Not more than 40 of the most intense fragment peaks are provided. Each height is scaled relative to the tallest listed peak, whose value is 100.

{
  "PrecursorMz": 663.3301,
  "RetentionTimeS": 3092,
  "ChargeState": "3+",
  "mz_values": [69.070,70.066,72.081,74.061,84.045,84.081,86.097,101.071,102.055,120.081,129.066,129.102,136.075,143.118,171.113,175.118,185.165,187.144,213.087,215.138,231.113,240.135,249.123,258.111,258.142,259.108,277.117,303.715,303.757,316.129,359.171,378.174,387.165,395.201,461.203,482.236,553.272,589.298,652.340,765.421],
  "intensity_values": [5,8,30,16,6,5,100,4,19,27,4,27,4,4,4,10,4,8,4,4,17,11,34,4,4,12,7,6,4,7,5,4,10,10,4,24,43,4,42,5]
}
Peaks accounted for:
70.066  imm. P
72.081  imm. V
74.061  imm. T
84.045  imm. E-H2O
84.081  imm. K-NH3
86.097  imm. L/I
101.071  GA-CO internal
102.055  a1
120.081  imm. F
129.066  GA internal
136.075  imm. Y
143.118  VA-CO internal
171.113  VA internal
175.118  y1
187.144  TI-CO internal
215.138  TI internal
240.135  EK-H2O internal
249.123  a2
258.142  EK internal
259.108  b2-H2O
277.117  b2
316.129  b3-H2O
378.174  y3-NH3
387.165  b4-H2O
395.201  y3
461.203  PSFE internal
482.236  y4
553.272  y5
652.340  y6
765.421  y7
Leading candidate: EFGAEKPSFETIVASGYR
Estimated confidence: 90%
Chemical formula: C90H134N22O29
Monoisotopic mass: 1986.9687 Da
Explained intensity: 85%
Cleavages seen: 7 of 17
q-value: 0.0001
Stretches of unproven order: E1-F2, G3-T11, G16-Y17

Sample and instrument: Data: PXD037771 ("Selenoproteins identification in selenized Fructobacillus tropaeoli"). Species sampled: Fructobacillus tropaeoli. Sample details: strain: CRL 2034; material: cell-free extract; medium: MRSf; time: 24 h growth; extract: size-exclusion chromatography selenium peak fraction, trypsin digest. Enzymatic digestion was performed using trypsin. Acquired on Q Exactive HF with HCD.